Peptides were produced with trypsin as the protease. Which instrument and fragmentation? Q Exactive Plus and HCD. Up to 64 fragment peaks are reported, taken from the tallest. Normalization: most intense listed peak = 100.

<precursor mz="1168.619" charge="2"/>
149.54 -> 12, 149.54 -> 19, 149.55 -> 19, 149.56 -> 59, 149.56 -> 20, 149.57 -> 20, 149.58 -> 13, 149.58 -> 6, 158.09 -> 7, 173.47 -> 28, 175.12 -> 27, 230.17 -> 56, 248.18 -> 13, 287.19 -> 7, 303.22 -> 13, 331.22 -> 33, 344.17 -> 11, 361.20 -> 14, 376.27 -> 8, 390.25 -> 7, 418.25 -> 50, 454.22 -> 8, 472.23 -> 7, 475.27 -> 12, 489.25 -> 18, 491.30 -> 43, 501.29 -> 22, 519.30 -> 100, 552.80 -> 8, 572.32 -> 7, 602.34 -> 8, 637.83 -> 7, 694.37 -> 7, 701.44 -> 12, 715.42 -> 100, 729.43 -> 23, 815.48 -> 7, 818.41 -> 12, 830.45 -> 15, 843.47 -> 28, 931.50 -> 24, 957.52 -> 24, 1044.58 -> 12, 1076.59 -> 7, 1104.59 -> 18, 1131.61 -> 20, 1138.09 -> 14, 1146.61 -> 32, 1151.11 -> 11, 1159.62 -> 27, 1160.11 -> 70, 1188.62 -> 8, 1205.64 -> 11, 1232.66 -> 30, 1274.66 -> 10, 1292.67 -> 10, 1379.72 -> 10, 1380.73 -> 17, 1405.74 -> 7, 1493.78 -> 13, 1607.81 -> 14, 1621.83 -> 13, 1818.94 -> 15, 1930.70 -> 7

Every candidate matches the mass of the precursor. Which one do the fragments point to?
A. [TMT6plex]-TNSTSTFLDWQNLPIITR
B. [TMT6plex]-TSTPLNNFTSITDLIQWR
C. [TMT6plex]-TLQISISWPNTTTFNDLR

[TMT6plex]-TSTPLNNFTSITDLIQWR, option B.

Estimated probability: 0.99
Peak assignments: 158.09 = y1-NH3, 175.12 = y1, 230.17 = whole tag, 303.22 = a1, 331.22 = b1, 344.17 = y2-NH3, 361.20 = y2, 390.25 = a2, 418.25 = b2, 472.23 = y3-NH3, 489.25 = y3, 491.30 = a3, 501.29 = b3-H2O, 519.30 = b3, 602.34 = y4, 701.44 = a5, 715.42 = y5, 729.43 = b5, 815.48 = a6, 830.45 = y6, 843.47 = b6, 931.50 = y7, 957.52 = b7, 1044.58 = y8, 1076.59 = a8, 1104.59 = b8, 1131.61 = y9, 1159.62 = p-H2O 2+, 1160.11 = p-NH3 2+, 1188.62 = b9-NH3, 1205.64 = b9, 1232.66 = y10, 1274.66 = b10-H2O, 1292.67 = b10, 1379.72 = y11, 1380.73 = y11 isotope, 1405.74 = b11, 1493.78 = y12, 1607.81 = y13, 1621.83 = b13